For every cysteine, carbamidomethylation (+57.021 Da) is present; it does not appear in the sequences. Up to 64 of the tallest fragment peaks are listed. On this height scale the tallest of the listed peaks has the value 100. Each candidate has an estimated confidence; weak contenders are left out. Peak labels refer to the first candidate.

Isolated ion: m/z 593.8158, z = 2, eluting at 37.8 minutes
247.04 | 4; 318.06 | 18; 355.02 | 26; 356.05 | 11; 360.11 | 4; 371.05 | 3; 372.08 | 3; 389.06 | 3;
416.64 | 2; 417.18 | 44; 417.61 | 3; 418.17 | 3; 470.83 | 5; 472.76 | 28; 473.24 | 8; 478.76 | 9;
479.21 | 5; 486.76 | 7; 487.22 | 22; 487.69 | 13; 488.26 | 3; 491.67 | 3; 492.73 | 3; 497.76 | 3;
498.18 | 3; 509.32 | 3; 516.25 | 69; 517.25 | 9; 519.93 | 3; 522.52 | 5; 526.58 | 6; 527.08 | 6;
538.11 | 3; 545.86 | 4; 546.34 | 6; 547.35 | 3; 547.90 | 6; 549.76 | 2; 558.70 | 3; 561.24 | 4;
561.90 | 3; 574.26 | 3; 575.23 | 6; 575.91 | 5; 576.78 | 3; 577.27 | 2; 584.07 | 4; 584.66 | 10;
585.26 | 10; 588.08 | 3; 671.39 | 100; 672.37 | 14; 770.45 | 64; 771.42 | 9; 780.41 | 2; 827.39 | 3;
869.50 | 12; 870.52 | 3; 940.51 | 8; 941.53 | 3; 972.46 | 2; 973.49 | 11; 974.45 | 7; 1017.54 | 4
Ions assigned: 247.04: b_2+, 318.06: b_3+, 360.11: y_3+, 417.18: b_4+, 498.18: b_5-H2O+, 516.25: b_5+, 517.25: b_5+ isotope, 574.26: y_5+, 584.66: parent-H2O++, 671.39: y_6+, 672.37: y_6+ isotope, 770.45: y_7+, 771.42: y_7+ isotope, 827.39: b_8+, 869.50: y_8+, 940.51: y_9+, 941.53: y_9+ isotope
Likeliest peptide: DMAVVPITANR (secure)
Molecular formula: C50H87N15O16S
Calculated monoisotopic mass: 1185.6176 Da
Explained intensity: 57%
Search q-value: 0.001
Organism: Mus musculus
Observed mass: 1185.617 Da
Peptide ends: one end was not made by the enzyme
Residues the ladder does not order: D1-M2, I7-T8, A9-R11

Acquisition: Source organism: Mus musculus. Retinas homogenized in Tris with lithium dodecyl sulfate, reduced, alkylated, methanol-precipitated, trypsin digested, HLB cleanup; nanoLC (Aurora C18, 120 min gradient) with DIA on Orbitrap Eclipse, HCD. Experimental condition: material: retina. The sample was digested using trypsin. Spectra were recorded on Orbitrap Eclipse using CID fragmentation. Fragment m/z values are accurate only to about 0.5.